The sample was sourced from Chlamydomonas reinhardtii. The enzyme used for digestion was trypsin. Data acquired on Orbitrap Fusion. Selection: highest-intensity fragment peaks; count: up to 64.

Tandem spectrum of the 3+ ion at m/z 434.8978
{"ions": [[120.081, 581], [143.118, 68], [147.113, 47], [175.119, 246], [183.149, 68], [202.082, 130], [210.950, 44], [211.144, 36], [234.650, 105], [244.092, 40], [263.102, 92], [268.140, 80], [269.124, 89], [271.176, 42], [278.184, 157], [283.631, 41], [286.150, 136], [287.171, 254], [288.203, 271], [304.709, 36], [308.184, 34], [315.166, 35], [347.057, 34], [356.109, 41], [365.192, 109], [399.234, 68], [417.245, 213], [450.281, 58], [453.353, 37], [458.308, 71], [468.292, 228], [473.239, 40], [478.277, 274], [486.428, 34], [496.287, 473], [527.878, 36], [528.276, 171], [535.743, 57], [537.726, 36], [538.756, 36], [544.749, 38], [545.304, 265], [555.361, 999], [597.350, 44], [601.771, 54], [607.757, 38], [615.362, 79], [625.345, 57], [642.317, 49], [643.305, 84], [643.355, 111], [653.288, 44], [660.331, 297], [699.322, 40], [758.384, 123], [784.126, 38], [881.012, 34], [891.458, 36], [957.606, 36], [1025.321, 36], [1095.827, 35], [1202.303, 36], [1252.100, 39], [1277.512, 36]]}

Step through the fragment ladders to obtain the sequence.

The 3+ precursor at m/z 434.8978 corresponds to a neutral mass of 1301.672 Da.

y ions, from the C-terminus, starting at water plus a proton (19.018):
y1 175.119: +156.101 = R
y2 288.203: +113.084 = L/I
y3 417.245: +129.042 = E
y4 545.304: +128.059 = Q
y5 660.331: +115.027 = D
Last y -> MH+ (whole peptide): 642.35 = a gap that this step does not resolve

The b ladder begins at 1.007 (a proton) and is read from the N-terminus:
b2 286.150: +285.143 = maybe E + R, or V + W; order not shown
b4 496.287: +210.137 = maybe L/I + P; order not shown
b5 643.355: +147.068 = F
b6 758.384: +115.029 = D

That gives [285.143 Da][210.137 Da]FDQELR; these steps do not settle the rest. Any L could be I.

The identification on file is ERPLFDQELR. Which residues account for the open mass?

285.143 = ER (calculated 285.144)
210.137 = PL (calculated 210.137)
Peptide mass: 1301.673 Da (calculated).

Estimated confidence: 99%
Peak identities:
- y1, 175.12
- y2, 288.20
- y3, 417.25
- y4, 545.30
- y5, 660.33
- b2, 286.15
- b4, 496.29
- b5, 643.36
- b6, 758.38
- y2-NH3, 271.18
- y3-H2O, 399.23
- y4-NH3, 528.28
- y5-H2O, 642.32
- y5-NH3, 643.31
- b2-H2O, 268.14
- b2-NH3, 269.12
- b3-H2O, 365.19
- b4-H2O, 478.28
- b5-H2O, 625.35
- a4, 468.29
- a5, 615.36
- internal PL-CO, 183.15
- internal PL, 211.14
- internal DQ, 244.09
- internal FD, 263.10
- internal PLFD, 473.24
- imm F, 120.08